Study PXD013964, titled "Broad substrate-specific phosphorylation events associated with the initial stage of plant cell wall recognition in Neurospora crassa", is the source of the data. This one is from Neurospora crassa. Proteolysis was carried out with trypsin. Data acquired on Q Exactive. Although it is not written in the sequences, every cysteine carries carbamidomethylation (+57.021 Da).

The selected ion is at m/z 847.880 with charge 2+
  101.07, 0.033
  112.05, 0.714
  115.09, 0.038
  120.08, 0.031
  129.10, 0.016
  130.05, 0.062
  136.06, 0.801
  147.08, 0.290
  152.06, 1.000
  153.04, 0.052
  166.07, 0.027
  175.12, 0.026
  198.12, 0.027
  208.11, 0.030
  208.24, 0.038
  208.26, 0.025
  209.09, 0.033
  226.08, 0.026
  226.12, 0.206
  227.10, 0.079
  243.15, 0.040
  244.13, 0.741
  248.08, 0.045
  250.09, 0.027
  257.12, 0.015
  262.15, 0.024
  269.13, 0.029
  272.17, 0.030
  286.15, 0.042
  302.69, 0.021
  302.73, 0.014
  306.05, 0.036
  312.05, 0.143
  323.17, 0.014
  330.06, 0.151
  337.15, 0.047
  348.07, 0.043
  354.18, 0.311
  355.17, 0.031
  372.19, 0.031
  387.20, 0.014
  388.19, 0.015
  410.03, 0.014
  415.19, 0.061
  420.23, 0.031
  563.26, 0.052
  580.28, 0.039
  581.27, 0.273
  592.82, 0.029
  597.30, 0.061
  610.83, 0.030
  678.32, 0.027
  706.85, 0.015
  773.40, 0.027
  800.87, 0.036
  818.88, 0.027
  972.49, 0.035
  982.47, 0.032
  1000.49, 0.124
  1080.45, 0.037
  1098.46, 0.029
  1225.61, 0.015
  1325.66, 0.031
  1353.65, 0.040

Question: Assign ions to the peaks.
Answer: 147.08 = y1; 244.13 = y2; 372.19 = y3; 597.30 = y5; 286.15 = b2; 415.19 = b3; 1098.46 = b9; 130.05 = y1-NH3; 226.12 = y2-H2O; 227.10 = y2-NH3; 354.18 = y3-H2O; 580.28 = y5-NH3; 269.13 = b2-NH3; 581.27 = b5-H3PO4; 678.32 = b6-H3PO4; 388.19 = b7-H3PO4++; 1000.49 = b9-H3PO4; 1080.45 = b9-H2O; 1225.61 = b11-H3PO4; 1353.65 = b12-H3PO4; 387.20 = a3; 323.17 = internal PPQ; 420.23 = internal PPPQ; 101.07 = imm. Q

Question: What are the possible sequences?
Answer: EREPS[Phospho]PPPQPQQPQ
Assignment confidence: 0.99
Other contenders: none close

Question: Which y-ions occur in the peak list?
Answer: y1, y2, y3 and y5.

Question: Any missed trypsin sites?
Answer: 1; cleavage was missed after R2.

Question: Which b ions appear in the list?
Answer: b2, b3 and b9.